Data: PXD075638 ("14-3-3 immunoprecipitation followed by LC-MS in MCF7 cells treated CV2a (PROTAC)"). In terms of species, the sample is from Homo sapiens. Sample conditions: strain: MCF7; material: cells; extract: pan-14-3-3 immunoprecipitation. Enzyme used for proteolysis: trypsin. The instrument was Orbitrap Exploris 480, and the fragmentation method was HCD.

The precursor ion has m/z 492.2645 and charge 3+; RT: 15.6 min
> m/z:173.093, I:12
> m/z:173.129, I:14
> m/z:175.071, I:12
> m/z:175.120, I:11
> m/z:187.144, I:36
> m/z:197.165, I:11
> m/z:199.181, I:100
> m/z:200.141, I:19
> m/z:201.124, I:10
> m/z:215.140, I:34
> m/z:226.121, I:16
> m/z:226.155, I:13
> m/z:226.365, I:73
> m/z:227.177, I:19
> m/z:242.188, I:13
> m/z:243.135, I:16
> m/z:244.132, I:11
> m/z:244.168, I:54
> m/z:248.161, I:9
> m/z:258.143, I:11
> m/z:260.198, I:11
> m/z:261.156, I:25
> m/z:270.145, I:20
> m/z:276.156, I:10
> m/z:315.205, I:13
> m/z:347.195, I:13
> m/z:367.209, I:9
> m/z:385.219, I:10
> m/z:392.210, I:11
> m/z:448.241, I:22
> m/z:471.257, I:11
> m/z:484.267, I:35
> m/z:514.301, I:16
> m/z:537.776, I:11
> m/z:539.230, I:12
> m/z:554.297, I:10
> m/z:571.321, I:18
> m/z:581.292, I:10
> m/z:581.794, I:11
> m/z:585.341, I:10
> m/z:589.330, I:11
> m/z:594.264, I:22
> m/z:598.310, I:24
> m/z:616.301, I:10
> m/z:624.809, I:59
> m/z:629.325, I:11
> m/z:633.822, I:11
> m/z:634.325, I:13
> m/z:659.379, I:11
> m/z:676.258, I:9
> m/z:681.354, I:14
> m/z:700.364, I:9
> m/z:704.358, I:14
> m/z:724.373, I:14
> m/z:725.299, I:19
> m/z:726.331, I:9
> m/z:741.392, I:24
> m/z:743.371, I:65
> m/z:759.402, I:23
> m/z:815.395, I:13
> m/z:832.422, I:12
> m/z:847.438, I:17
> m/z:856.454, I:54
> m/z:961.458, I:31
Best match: IISSIEQK(cam)EENK 0.45; else IISSIEQKE(cam)ENK 0.15; else IISSIEQKEE(cam)NK 0.15
The peaks do not settle the modification site.
Observed mass: 1473.772 Da
Annotated peaks (first sequence): a2 199.18, y10²⁺ 624.81, y7 961.46, y2 261.16, b2 227.18, y11²⁺ 681.35, y5 704.36, y6-NH3 815.40, y6 832.42, y2-NH3 244.13, y8²⁺ 537.78, y9²⁺ 13C 581.79, y9²⁺ 581.29, y10-NH3²⁺ 616.30